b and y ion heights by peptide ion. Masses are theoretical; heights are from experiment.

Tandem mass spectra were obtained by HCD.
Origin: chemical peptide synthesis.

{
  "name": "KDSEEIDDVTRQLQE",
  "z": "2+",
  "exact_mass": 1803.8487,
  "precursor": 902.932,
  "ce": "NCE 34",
  "data": [[148.0604, 0.05, "y1"], [244.1292, 0.82, "b2"], [276.1190, 0.25, "y2"], [331.1612, 0.23, "b3"], [389.2031, 0.05, "y3"], [460.2038, 0.26, "b4"], [517.2617, 0.05, "y4"], [589.2464, 0.43, "b5"], [644.8044, 0.16, "b11^2"], [673.3628, 0.28, "y5"], [702.3304, 0.30, "b6"], [708.8337, 0.31, "b12^2"], [765.3757, 0.26, "b13^2"], [774.4105, 0.51, "y6"], [817.3574, 0.26, "b7"], [829.4050, 0.39, "b14^2"], [873.4789, 0.80, "y7"], [932.3843, 0.21, "b8"], [988.5058, 0.75, "y8"], [1031.4528, 0.10, "b9"], [1103.5327, 1.00, "y9"], [1132.5005, 0.03, "b10"], [1216.6168, 0.57, "y10"], [1288.6016, 0.08, "b11"], [1345.6594, 0.26, "y11"], [1416.6602, 0.05, "b12"], [1474.7020, 0.03, "y12"], [1561.7340, 0.02, "y13"]]
}

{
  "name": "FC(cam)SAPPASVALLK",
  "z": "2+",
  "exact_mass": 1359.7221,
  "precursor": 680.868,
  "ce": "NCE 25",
  "data": [[147.1128, 0.01, "y1"], [260.1969, 0.01, "y2"], [308.1064, 0.35, "b2"], [395.1384, 0.12, "b3"], [444.3181, 0.02, "y4"], [448.2842, 0.17, "y9^2"], [466.1755, 0.11, "b4"], [607.3341, 0.05, "y12^2"], [798.5084, 0.09, "y8"], [895.5612, 1.00, "y9"], [966.5983, 0.15, "y10"], [1053.6302, 0.54, "y11"]]
}

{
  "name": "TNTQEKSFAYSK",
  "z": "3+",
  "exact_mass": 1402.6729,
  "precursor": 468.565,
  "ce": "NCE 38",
  "data": [[147.1128, 0.43, "y1"], [199.1077, 0.07, "y3^2"], [216.0979, 0.37, "b2"], [234.1448, 1.00, "y2"], [308.1605, 0.02, "y5^2"], [317.1456, 0.08, "b3"], [395.1905, 0.01, "b7^2"], [397.2082, 0.52, "y3"], [415.7240, 0.03, "y7^2"], [445.2041, 0.02, "b4"], [468.2453, 0.47, "y4"], [480.2453, 0.02, "y8^2"], [544.2745, 0.02, "y9^2"], [594.7984, 0.09, "y10^2"], [615.3137, 0.25, "y5"], [651.8199, 0.03, "y11^2"], [702.3457, 0.47, "y6"], [789.3737, 0.02, "b7"], [830.4407, 0.19, "y7"], [959.4833, 0.19, "y8"], [1087.5419, 0.03, "y9"]]
}

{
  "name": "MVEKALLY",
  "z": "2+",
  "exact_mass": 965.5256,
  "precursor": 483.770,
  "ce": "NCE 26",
  "data": [[182.0812, 0.79, "y1"], [231.1162, 0.36, "b2"], [295.1652, 0.18, "y2"], [336.6911, 0.03, "b6^2"], [360.1588, 0.04, "b3"], [393.2331, 0.07, "b7^2"], [418.2498, 0.04, "y7^2"], [479.2864, 0.01, "y4"], [488.2537, 0.03, "b4"], [559.2908, 0.08, "b5"], [607.3813, 0.10, "y5"], [672.3749, 0.48, "b6"], [736.4240, 1.00, "y6"], [785.4590, 0.63, "b7"], [835.4924, 0.41, "y7"]]
}

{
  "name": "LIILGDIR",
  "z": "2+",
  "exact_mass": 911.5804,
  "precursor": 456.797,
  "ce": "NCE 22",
  "data": [[227.1754, 0.70, "b2"], [288.2030, 0.19, "y2"], [340.2595, 0.24, "b3"], [343.7134, 0.16, "y6^2"], [400.2554, 0.02, "y7^2"], [403.2299, 0.02, "y3"], [453.3435, 0.04, "b4"], [460.2514, 0.38, "y4"], [573.3355, 0.41, "y5"], [686.4196, 1.00, "y6"], [799.5036, 0.03, "y7"]]
}

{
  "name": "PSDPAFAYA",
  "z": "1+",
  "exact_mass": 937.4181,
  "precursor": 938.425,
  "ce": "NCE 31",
  "data": [[185.0921, 0.04, "b2"], [253.1183, 0.12, "y2"], [300.1190, 1.00, "b3"], [397.1718, 0.15, "b4"], [468.2089, 0.50, "b5"], [471.2238, 0.05, "y4"], [615.2773, 0.37, "b6"], [639.3137, 0.21, "y6"], [686.3144, 0.50, "b7"], [849.3777, 0.12, "b8"]]
}

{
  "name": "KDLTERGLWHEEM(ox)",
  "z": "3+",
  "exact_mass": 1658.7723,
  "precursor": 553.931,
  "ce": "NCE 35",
  "data": [[166.0532, 1.00, "y1"], [244.1292, 0.13, "b2"], [295.0958, 0.13, "y2"], [357.2133, 0.04, "b3"], [424.1384, 0.04, "y3"], [457.2587, 0.06, "b8^2"], [537.2453, 0.03, "y8^2"], [550.2984, 0.04, "b9^2"], [561.1973, 0.16, "y4"], [587.3035, 0.04, "b5"], [618.8278, 0.29, "b10^2"], [683.3491, 0.19, "b11^2"], [708.8325, 0.19, "y11^2"], [747.2767, 0.03, "y5"], [747.8704, 0.09, "b12^2"], [766.3459, 0.42, "y12^2"], [913.5101, 0.03, "b8"], [1099.5895, 0.04, "b9"]]
}

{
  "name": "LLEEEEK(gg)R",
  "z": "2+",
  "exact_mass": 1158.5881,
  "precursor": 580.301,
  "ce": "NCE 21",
  "data": [[175.1190, 0.07, "y1"], [227.1754, 0.50, "b2"], [356.2180, 0.16, "b3"], [417.2568, 0.11, "y2"], [467.2173, 0.40, "y6^2"], [485.2606, 0.07, "b4"], [523.7593, 0.26, "y7^2"], [546.2994, 0.13, "y3"], [614.3032, 0.06, "b5"], [675.3420, 0.18, "y4"], [743.3458, 0.05, "b6"], [804.3846, 0.39, "y5"], [933.4272, 1.00, "y6"], [985.4836, 0.07, "b7"], [1046.5112, 0.07, "y7"]]
}

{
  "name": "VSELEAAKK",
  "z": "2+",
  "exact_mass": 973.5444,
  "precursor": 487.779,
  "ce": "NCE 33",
  "data": [[147.1128, 0.40, "y1"], [187.1077, 0.23, "b2"], [275.2078, 0.24, "y2"], [316.1503, 0.06, "b3"], [346.2449, 0.11, "y3"], [394.7292, 0.05, "y7^2"], [417.2820, 0.22, "y4"], [438.2453, 0.19, "y8^2"], [546.3246, 0.33, "y5"], [659.4086, 0.48, "y6"], [788.4512, 0.50, "y7"], [875.4833, 1.00, "y8"]]
}

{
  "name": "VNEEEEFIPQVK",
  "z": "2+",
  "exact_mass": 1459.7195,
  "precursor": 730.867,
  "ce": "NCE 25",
  "data": [[147.1128, 0.04, "y1"], [214.1186, 0.18, "b2"], [246.1812, 0.04, "y2"], [343.1612, 0.10, "b3"], [374.2398, 0.02, "y3"], [471.2926, 1.00, "y4"], [472.2038, 0.07, "b4"], [584.3766, 0.13, "y5"], [601.2464, 0.04, "b5"], [624.3113, 0.01, "y10^2"], [681.3328, 0.02, "y11^2"], [730.2890, 0.04, "b6"], [731.4450, 0.15, "y6"], [860.4876, 0.14, "y7"], [877.3574, 0.07, "b7"], [989.5302, 0.18, "y8"], [990.4415, 0.08, "b8"], [1118.5729, 0.13, "y9"], [1247.6154, 0.13, "y10"], [1361.6583, 0.02, "y11"]]
}